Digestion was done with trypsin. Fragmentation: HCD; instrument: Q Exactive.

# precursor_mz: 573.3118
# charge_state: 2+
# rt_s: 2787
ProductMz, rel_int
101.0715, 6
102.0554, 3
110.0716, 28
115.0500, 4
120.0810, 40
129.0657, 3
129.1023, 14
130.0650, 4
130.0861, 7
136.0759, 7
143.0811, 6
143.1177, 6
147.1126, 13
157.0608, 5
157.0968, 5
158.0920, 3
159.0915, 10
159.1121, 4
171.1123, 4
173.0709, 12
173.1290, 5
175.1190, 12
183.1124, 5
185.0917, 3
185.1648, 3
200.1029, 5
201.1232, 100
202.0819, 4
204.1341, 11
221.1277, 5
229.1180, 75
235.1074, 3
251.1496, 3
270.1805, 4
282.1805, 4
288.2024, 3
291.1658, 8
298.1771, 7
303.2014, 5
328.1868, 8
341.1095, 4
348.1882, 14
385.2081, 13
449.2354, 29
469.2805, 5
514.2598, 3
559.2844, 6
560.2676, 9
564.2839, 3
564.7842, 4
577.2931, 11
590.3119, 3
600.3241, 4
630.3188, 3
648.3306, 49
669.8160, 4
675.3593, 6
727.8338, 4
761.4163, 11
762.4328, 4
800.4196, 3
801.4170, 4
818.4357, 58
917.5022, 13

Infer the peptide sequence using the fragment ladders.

Charge 2+ and m/z 573.3118 put the neutral mass of the precursor at 1144.609 Da.

y ladder, starting at 19.018 for water plus a proton, read from the C-terminus:
y1 147.1126: +128.0948 = K
y2 204.1341: +57.0215 = G
y3 291.1658: +87.0317 = S
y4 348.1882: +57.0224 = G
y5 449.2354: +101.0472 = T
y6 577.2931: +128.0577 = Q
y7 648.3306: +71.0375 = A
y8 761.4163: +113.0857 = L/I
y9 818.4357: +57.0194 = G
y10 917.5022: +99.0665 = V
Subtracting the last y ion from MH+: 228.11 = a gap that fits D + L/I, or E + V (order open)

b series, read from the N-terminus, beginning at a proton (1.007):
b2 229.1180: +228.1107 = a gap that fits D + L/I, or E + V, or M + P (order open)
b3 328.1868: +99.0688 = V
b4 385.2081: +57.0213 = G

Together the steps give [228.1107]VGLAQTGSGK, with each open stretch written as its mass. Leu and Ile weigh the same, so both are written L.

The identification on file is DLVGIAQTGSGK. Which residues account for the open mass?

228.1107 Da is DL, whose residues add up to 228.111.
Whole peptide: calculated 1144.609 Da, measured 1144.609.

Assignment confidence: 0.99
Explained peaks:
101.0715,imm. Q
129.1023,y1-H2O
130.0861,y1-NH3
143.1177,GI-CO internal
147.1126,y1
157.0968,VG internal
171.1123,GI internal
200.1029,AQ internal
201.1232,a2
202.0819,GSG internal
204.1341,y2
229.1180,b2
270.1805,LVG internal
291.1658,y3
328.1868,b3
348.1882,y4
385.2081,b4
449.2354,y5
559.2844,y6-H2O
560.2676,y6-NH3
577.2931,y6
630.3188,y7-H2O
648.3306,y7
761.4163,y8
800.4196,y9-H2O
801.4170,y9-NH3
818.4357,y9
917.5022,y10